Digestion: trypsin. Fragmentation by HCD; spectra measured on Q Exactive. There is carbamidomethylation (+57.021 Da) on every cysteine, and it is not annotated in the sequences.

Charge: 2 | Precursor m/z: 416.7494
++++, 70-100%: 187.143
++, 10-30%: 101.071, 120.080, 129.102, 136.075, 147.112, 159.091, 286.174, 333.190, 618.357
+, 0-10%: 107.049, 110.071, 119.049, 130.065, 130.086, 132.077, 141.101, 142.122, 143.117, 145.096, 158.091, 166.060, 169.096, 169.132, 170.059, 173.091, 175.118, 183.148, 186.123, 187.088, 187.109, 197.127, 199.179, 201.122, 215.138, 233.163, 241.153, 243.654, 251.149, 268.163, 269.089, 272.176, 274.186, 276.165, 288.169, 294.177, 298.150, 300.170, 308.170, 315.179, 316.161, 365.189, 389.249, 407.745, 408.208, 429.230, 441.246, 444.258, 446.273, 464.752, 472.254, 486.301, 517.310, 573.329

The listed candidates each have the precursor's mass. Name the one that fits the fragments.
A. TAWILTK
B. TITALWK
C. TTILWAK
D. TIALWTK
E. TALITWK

B fits best. The number of matched b and y ions is 3 for A, 6 for B, 2 for C, 4 for D and 4 for E.

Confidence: 0.98
Ion assignments:
y1	147.112
y2	333.190
y3	446.273
y4	517.310
y5	618.357
b2	215.138
y1-H2O	129.102
y1-NH3	130.086
y2-H2O	315.179
y2-NH3	316.161
b2-H2O	197.127
a2	187.143
prec-H2O^2+	407.745
internal TA-CO	145.096
internal TA	173.091
internal ITA-H2O	268.163
internal LW-CO	272.176
internal ITA	286.174
internal LW	300.170
internal TALW	472.254
immonium W	159.091